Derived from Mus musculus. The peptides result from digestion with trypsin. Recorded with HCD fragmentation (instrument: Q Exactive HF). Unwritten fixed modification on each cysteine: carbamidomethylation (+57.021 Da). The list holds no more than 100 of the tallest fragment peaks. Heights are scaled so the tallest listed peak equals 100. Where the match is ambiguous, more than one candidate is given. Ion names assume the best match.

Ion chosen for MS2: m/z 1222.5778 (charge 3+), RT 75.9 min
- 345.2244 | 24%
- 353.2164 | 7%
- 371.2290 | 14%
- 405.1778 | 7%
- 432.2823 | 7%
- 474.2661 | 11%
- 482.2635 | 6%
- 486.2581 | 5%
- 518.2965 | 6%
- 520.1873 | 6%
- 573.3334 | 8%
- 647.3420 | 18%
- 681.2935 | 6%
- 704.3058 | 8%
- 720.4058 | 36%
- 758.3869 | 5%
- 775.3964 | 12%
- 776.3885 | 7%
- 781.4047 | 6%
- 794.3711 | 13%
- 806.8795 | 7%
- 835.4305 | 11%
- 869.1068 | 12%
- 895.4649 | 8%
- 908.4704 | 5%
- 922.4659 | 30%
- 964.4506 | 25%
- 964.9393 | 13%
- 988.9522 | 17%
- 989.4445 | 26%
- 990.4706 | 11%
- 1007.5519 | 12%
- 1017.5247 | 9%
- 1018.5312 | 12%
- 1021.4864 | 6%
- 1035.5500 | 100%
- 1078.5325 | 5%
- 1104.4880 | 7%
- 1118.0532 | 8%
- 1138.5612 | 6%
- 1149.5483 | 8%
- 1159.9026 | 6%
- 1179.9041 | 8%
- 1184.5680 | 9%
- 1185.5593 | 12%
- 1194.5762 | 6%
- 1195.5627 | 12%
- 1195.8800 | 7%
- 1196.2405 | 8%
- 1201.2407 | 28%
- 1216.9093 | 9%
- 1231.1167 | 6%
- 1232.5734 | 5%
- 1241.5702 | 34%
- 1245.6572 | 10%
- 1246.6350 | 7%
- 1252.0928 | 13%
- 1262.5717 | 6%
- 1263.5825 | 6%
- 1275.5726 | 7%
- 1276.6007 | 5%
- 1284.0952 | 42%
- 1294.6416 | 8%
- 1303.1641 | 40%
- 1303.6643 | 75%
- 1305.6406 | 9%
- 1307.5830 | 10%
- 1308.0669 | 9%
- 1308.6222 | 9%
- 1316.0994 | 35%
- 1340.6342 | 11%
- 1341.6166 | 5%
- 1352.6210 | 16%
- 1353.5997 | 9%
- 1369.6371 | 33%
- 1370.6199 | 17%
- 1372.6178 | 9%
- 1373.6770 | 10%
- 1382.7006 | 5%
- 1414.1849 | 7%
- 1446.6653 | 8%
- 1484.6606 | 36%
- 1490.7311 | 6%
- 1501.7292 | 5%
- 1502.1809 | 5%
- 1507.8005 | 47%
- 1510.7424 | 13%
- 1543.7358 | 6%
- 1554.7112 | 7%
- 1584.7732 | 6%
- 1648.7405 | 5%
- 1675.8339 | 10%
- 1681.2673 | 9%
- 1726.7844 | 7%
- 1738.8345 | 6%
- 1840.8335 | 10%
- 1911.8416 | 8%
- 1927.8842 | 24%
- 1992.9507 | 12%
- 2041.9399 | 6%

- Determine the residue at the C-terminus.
  The residue is arginine (R).

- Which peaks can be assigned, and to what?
  1035.5500 -> b8 | 1284.0952 -> y23-CH4SO^2 | 720.4058 -> y6 | 1484.6606 -> y13 | 1316.0994 -> y23^2 | 1241.5702 -> y11 | 1369.6371 -> y12 | 922.4659 -> b7 | 1201.2407 -> precursor-CH4SO^3 | 964.4506 -> y17^2 | 345.2244 -> y3 | 1927.8842 -> y17 | 647.3420 -> b5 | 1352.6210 -> y12-NH3 | 371.2290 -> b3 | 1185.5593 -> y21-NH3^2 | 1007.5519 -> a8 | 775.3964 -> b6 | 1018.5312 -> b8-NH3 | 1340.6342 -> y24-CH4SO^2 | 474.2661 -> y4 | 835.4305 -> y7 | 1840.8335 -> y16 | 1307.5830 -> y23-NH3^2 | 1017.5247 -> b8-H2O | 1681.2673 -> b29-NH3^2 | 1372.6178 -> y24^2 | 1216.9093 -> precursor-NH3^3 | 1184.5680 -> y10 | 704.3058 -> internal PM[Oxidation]M[Oxidation]QAI | 573.3334 -> y5 | 1726.7844 -> y15 | 405.1778 -> internal FEQ | 806.8795 -> y14^2 | 353.2164 -> b3-H2O | 1554.7112 -> b12 | 1738.8345 -> b14 | 520.1873 -> internal PM[Oxidation]M[Oxidation]Q | 518.2965 -> b4 | 1490.7311 -> b12-CH4SO | 1232.5734 -> b21-H2O^2 | 758.3869 -> b6-NH3

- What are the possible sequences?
  KIEFEQFLPM[Oxidation]M[Oxidation]QAISNNKDQGGYEDFVEGLR (prob. 99%)